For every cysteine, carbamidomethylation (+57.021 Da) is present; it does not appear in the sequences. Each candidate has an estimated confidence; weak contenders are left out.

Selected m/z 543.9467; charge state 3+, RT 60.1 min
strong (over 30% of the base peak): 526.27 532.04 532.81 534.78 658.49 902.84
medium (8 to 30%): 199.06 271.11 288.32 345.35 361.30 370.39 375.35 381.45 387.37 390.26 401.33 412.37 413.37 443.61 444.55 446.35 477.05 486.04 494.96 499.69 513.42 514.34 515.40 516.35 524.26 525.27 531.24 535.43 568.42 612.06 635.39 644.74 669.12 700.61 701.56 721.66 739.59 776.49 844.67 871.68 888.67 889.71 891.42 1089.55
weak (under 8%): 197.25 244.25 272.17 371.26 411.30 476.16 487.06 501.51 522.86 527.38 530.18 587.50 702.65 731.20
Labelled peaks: 345.35 y3, 444.55 y4, 739.59 y7, 370.39 y7++, 390.26 b4, 776.49 b8, 891.42 b9, 446.35 b9++, 494.96 b10++, 1089.55 b11, 532.81 y10-H2O++, 530.18 b6-H2O, 531.24 b6-NH3
Likeliest peptide: FGANSAIDDPTPVVAR
Chance of being right: 0.90
Chemical formula: C71H112N20O24; Theoretical neutral mass: 1628.8158 Da; Bonds covered: 7 of 15; Protein: Type IV major pilin protein PilA (pilA, Q59589); Location: 122-137; Taxon: Myxococcus xanthus; Order taken from the database: F1-N4, S5-D8, V14-R16

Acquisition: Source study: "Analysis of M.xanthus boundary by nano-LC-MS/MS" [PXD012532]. The sample was taken from Myxococcus xanthus DK 1622. Sample details: strain: DK1622; material: colony cells from interaction zone; medium: CTT agar (1.5%); pairing: wild type with wild type (non-boundary); genotype: wild type. Proteins were digested with trypsin. For these measurements the instrument was LTQ Orbitrap Velos and fragmentation was done by CID. The fragment scans are low resolution (about ±0.5 m/z).